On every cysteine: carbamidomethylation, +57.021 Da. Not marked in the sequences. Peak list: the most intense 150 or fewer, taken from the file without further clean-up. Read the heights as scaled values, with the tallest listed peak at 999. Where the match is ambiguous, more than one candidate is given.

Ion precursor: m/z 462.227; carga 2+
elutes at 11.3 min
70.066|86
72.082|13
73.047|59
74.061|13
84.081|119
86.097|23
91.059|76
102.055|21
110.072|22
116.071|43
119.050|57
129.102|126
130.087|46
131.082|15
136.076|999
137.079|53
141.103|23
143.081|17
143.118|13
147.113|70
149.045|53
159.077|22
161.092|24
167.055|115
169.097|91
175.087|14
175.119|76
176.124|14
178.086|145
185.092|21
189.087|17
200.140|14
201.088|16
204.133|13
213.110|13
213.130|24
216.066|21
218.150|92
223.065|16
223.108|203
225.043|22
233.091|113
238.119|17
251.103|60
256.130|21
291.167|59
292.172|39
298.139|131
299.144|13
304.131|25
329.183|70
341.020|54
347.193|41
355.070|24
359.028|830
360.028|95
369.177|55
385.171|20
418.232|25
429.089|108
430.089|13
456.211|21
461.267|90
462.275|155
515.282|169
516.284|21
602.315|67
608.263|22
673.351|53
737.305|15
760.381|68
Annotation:
ion	m/z
y1	147.11
y2	218.15
y3	347.19
y4	418.23
y5	515.28
y6	602.32
y7	673.35
y8	760.38
b2	251.10
y1-H2O	129.10
y1-NH3	130.09
y2-H2O	200.14
y3-H2O	329.18
b2-H2O	233.09
b3-H2O	304.13
a2	223.11
internal SA-CO	131.08
internal PA-CO	141.10
internal SA	159.08
internal PA	169.10
internal SP	185.09
internal AE	201.09
internal ASP-H2O	238.12
internal ASP	256.13
internal PAE	298.14
internal PAEA	369.18
internal SPAE	385.17
immonium P	70.07
immonium K-NH3	84.08
immonium E	102.06
immonium Y	136.08
immonium Y isotope	137.08
internal PAE isotope	299.14
y5 isotope	516.28
Peptide candidates:
1. YSASPAEAK (confidence 99%)
Modified residues: none; Chemical formula: C40H62N10O15; Cleavages seen: 8 of 8; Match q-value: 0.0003; Protein match: DNA gyrase subunit A (gyrA, A0A1I7N2R8); Residues whose order the peaks leave open: none

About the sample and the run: The analysed material came from Hyphomicrobium sp. MC8b. Sample details: strain: MC8b; material: cells; medium: mineral minimal medium; time: exponential phase; genome: PRJEB40967. The digesting enzyme was trypsin. Which instrument? Q Exactive HF.